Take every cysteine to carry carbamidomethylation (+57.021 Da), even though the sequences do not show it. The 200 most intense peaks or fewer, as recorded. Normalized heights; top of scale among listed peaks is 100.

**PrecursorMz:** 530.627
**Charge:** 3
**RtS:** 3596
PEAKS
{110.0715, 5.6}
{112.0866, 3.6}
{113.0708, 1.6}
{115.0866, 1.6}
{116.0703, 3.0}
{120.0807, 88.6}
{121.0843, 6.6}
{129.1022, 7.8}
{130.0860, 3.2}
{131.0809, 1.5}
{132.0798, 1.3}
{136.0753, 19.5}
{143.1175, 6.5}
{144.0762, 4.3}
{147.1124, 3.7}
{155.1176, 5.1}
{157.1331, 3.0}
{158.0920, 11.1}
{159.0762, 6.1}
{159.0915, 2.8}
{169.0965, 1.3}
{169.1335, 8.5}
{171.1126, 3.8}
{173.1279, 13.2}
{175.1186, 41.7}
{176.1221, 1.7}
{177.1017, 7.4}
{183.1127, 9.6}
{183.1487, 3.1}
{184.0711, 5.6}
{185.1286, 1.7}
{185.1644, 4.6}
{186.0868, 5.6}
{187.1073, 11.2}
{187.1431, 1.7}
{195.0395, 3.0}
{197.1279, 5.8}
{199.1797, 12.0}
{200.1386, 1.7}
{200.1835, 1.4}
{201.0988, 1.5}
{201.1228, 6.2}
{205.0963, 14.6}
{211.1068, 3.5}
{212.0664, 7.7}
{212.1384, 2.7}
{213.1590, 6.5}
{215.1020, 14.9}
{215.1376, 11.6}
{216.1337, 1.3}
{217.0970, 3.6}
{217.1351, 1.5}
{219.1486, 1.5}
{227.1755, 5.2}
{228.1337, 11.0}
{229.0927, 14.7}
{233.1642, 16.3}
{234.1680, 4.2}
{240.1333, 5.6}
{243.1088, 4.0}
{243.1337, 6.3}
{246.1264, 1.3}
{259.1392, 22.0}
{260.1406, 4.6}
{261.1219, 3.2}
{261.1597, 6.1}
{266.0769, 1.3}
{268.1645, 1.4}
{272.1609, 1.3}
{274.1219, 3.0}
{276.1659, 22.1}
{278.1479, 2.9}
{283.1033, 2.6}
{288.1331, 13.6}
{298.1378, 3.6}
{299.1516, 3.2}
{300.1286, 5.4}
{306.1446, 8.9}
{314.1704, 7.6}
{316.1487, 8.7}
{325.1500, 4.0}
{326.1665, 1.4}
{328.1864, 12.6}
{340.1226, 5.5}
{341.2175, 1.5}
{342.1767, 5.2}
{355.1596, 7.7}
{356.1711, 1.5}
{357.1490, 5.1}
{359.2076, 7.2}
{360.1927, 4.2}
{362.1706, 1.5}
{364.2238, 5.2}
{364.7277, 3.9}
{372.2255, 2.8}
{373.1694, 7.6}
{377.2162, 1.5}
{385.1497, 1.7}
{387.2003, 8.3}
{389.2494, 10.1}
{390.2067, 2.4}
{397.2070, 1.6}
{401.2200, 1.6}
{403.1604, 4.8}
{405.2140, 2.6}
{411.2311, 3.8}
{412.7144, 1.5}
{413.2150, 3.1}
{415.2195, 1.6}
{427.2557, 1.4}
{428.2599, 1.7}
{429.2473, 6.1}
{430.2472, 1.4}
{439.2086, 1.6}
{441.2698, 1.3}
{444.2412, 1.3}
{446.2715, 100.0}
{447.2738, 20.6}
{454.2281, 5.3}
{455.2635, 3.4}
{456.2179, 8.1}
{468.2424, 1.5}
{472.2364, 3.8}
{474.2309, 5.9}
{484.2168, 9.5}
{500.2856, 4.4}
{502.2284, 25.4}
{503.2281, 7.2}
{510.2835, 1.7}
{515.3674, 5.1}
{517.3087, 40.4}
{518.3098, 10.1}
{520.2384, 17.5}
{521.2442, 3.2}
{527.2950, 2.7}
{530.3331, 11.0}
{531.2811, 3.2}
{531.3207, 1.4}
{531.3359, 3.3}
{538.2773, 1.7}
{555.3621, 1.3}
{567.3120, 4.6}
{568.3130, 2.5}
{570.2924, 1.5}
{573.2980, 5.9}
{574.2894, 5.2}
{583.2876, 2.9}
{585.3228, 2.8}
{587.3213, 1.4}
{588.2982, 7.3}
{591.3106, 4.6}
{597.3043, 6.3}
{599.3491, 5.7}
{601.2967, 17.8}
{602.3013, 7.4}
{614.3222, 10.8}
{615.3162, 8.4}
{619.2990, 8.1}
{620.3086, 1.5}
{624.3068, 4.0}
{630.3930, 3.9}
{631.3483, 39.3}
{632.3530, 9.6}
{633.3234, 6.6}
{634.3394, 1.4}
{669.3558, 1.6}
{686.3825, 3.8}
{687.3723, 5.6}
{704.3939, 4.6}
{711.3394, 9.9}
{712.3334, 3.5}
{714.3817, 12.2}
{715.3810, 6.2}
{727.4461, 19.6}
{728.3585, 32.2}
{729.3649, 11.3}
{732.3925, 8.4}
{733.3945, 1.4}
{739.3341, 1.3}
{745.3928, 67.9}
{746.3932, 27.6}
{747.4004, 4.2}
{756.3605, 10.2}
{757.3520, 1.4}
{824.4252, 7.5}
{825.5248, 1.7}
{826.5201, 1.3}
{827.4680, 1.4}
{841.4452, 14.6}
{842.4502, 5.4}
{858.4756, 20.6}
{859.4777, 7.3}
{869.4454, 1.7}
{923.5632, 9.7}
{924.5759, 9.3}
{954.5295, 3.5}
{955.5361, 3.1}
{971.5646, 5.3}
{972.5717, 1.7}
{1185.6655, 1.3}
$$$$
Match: FGTVDVLINNAGITR [almost certain]
PTMs: none
Chemical formula: C70H116N20O22
Calculated mass: 1588.8573 Da
Explained intensity: 67%
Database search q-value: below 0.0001
Precursor neutral mass: 1588.859 Da
Fragment annotation:
175.1186: y1
276.1659: y2
389.2494: y3
446.2715: y4
517.3087: y5
631.3483: y6
745.3928: y7
858.4756: y8
971.5646: y9
1185.6655: y11
205.0963: b2
306.1446: b3
405.2140: b4
520.2384: b5
732.3925: b7
158.0920: y1-NH3
259.1392: y2-NH3
372.2255: y3-NH3
428.2599: y4-H2O
429.2473: y4-NH3
500.2856: y5-NH3
614.3222: y6-NH3
841.4452: y8-NH3
954.5295: y9-NH3
288.1331: b3-H2O
387.2003: b4-H2O
502.2284: b5-H2O
601.2967: b6-H2O
714.3817: b7-H2O
827.4680: b8-H2O
177.1017: a2
278.1479: a3
377.2162: a4
704.3939: a7
131.0809: internal GT-CO
143.1175: internal GI-CO
159.0762: internal GT
171.1126: internal GI
173.1279: internal TV-CO
183.1127: internal TV-H2O
185.1644: internal VL-CO
186.0868: internal NA
187.1073: internal VD-CO
187.1431: internal IT-CO
197.1279: internal IT-H2O
199.1797: internal LI-CO
200.1386: internal IN-CO
201.0988: internal NN-CO
201.1228: internal TV
213.1590: internal VL
215.1020: internal VD
215.1376: internal IT
227.1755: internal LI
228.1337: internal IN
229.0927: internal NN
243.1088: internal NAG
272.1609: internal GIT
298.1378: internal TVD-H2O
300.1286: internal NNA
314.1704: internal VDV
316.1487: internal TVD
328.1864: internal DVL
341.2175: internal LIN
342.1767: internal INN
357.1490: internal NNAG
373.1694: internal GTVD
413.2150: internal INNA
415.2195: internal TVDV
427.2557: internal VDVL
441.2698: internal DVLI
455.2635: internal LINN
112.0866: imm(R-NH3)
120.0807: imm(F)
121.0843: imm(F)+i
176.1221: y1+i
200.1835: internal LI-CO+i
260.1406: y2-NH3+i
430.2472: y4-NH3+i
447.2738: y4+i
503.2281: b5-H2O+i
518.3098: y5+i
521.2442: b5+i
602.3013: b6-H2O+i
632.3530: y6+i
715.3810: b7-H2O+i
733.3945: b7+i
746.3932: y7+i
747.4004: y7+2i
842.4502: y8-NH3+i
859.4777: y8+i
955.5361: y9-NH3+i
972.5717: y9+i

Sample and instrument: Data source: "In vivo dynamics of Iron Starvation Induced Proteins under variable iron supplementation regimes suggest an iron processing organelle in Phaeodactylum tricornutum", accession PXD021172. Taxon: Phaeodactylum tricornutum. Sample conditions: material: cells. The proteins underwent trypsin digestion. Source instrument: Q Exactive Plus.